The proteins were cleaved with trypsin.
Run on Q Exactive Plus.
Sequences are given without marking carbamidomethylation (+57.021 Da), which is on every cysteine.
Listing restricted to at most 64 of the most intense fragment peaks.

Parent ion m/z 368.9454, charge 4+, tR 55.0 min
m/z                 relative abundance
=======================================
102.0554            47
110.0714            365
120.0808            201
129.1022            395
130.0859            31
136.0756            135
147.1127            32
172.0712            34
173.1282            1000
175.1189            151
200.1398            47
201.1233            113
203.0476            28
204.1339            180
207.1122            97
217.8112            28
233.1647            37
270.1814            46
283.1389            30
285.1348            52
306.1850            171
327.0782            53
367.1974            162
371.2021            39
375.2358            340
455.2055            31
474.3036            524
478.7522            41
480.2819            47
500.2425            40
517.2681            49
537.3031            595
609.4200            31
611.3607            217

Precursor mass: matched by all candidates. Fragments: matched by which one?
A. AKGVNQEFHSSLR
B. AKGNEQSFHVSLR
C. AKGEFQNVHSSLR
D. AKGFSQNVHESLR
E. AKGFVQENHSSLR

Option B: AKGNEQSFHVSLR. b and y ions with a match: 3 for A, 8 for B, 3 for C, 3 for D and 3 for E.

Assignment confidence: very high, 99%
Matched peaks: imm E 102.06; imm H 110.07; b3-H2O^2+ 120.08; y1 175.12; b2 200.14; y5^2+ 306.19; b4 371.20; y3 375.24; y4 474.30; y8-NH3^2+ 478.75; b5 500.24; y5 611.36